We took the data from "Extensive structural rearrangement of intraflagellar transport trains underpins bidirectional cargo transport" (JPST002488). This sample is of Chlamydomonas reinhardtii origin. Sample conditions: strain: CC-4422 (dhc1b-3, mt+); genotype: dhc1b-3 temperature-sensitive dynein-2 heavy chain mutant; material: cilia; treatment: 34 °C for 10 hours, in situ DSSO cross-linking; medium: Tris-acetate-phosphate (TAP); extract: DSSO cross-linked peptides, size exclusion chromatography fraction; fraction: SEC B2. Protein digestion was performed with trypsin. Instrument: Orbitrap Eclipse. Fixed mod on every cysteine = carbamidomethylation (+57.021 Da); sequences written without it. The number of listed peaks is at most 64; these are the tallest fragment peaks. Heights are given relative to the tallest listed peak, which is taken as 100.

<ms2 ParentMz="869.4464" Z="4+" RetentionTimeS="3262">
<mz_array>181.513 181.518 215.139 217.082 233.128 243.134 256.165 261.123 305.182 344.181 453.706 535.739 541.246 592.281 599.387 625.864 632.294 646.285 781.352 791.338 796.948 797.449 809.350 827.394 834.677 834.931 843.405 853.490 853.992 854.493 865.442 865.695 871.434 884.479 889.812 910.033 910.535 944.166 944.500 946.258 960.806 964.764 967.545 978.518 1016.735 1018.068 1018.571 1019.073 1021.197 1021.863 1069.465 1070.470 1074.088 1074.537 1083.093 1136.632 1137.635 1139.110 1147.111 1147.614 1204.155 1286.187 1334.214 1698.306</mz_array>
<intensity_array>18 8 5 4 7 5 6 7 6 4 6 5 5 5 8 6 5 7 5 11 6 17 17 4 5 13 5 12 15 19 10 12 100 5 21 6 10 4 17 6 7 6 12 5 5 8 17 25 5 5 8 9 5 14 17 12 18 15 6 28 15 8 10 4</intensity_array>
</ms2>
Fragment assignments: 305.182 = y3 +TGK, 1136.632 = y10, 796.948 = y14++, 853.490 = y15++ +I, 910.033 = y16++ +I, 967.545 = y17++ +D, 1018.068 = y18++ +T, 1147.111 = y20++ +EE, 256.165 = b3 +AAI, 646.285 = b6 +CET, 809.350 = b7 +Y, 1069.465 = b9 +PY, 791.338 = b7-H2O, 781.352 = a7, 853.992 = y15++ isotope, 854.493 = y15++ 2nd isotope, 910.535 = y16++ isotope, 1018.571 = y18++ isotope, 1019.073 = y18++ 2nd isotope, 1070.470 = b9 isotope
Peptide call: AAICETYPYLEETDIIETLIPKKESVYTGK
Confidence: 0.90
Close rivals: none in contention
PTMs: only the fixed ones | Molecular formula: C157H248N34O52S | Backbone bonds with an ion: 12 of 29 | Species: Chlamydomonas reinhardtii | Observed mass: 3473.756 Da